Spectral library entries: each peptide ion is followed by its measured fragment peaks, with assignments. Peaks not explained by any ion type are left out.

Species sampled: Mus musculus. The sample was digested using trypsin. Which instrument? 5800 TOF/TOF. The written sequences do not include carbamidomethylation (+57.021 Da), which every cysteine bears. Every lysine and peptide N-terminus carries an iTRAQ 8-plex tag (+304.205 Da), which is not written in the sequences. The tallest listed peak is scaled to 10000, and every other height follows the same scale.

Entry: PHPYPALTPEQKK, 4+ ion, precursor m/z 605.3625
110.072: 10000 imm. H
136.076: 5556 imm. Y
305.210: 7511 tag ion
318.696: 544 b3^2
383.232: 465 internal-PALT
402.265: 1045 b1
442.309: 433 y2^2
451.315: 547 y1
484.271: 1337 b6^2
511.329: 2172 a2
539.323: 5272 b2
771.450: 598 a4
799.442: 817 b4
883.622: 430 y2
1140.725: 796 y4
1237.773: 2571 y5
Match confidence: 99%

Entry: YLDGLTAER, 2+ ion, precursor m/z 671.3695
136.077: 5625 imm. Y
158.094: 1263 y1-17
175.120: 2817 y1
440.279: 904 a1
459.223: 864 y4-17
468.272: 1805 b1
476.253: 804 y4
553.361: 385 a2
589.334: 570 y5
646.355: 3700 y6
662.367: 355 parent-18^2
662.869: 666 parent-17^2
696.389: 1752 b3
753.406: 723 b4
761.378: 1700 y7
866.493: 708 b5
874.468: 3195 y8
1341.737: 10000 parent
Match confidence: 99%